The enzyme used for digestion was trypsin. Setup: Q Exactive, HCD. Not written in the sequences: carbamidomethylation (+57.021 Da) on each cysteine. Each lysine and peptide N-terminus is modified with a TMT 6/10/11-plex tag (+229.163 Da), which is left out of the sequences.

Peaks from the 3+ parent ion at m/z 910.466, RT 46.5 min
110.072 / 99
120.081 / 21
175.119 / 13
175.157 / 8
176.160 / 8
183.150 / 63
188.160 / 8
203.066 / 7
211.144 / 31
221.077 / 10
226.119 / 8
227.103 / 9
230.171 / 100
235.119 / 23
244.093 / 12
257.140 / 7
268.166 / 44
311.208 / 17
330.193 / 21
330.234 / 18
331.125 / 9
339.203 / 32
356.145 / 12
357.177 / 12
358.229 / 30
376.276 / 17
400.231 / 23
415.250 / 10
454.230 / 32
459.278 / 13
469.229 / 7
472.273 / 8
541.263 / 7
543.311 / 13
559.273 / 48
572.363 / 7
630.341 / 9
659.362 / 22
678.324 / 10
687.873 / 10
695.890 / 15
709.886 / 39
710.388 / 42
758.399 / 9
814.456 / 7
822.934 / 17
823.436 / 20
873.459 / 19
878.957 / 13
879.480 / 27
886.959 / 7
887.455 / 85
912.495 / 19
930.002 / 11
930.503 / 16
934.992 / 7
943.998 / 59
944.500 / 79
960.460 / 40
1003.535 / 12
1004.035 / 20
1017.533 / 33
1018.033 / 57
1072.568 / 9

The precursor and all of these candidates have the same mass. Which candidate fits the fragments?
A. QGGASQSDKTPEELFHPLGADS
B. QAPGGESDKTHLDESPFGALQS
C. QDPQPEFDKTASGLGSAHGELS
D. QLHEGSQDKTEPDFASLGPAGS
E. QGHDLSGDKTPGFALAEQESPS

A (QGGASQSDKTPEELFHPLGADS). Counting the matched b and y ions gives 15 for A, 1 for B, 2 for C, 1 for D and 2 for E.

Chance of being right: 0.99
Peak identities: 110.072 -> immonium H, 120.081 -> immonium F, 183.150 -> int PL-CO, 203.066 -> y2-H2O, 211.144 -> int PL, 221.077 -> y2, 227.103 -> int PE, 230.171 -> cleaved tag, 235.119 -> int HP, 244.093 -> int GAD, 268.166 -> int PLG, 330.234 -> a1, 331.125 -> y4-H2O, 339.203 -> int PLGA, 356.145 -> int PEE, 357.177 -> int LGAD, 358.229 -> b1, 415.250 -> b2, 454.230 -> int PLGAD, 469.229 -> int PEEL, 472.273 -> b3, 541.263 -> y6-H2O, 543.311 -> b4, 559.273 -> y6, 630.341 -> b5, 659.362 -> b9 2+, 678.324 -> y7-H2O, 709.886 -> b10 2+, 710.388 -> b10 2+ iso1, 758.399 -> b6, 822.934 -> b12 2+, 823.436 -> b12 2+ iso1, 887.455 -> b13 2+, 934.992 -> b14-H2O 2+, 943.998 -> b14 2+, 944.500 -> b14 2+ iso1, 960.460 -> b8, 1017.533 -> b15 2+, 1018.033 -> b15 2+ iso1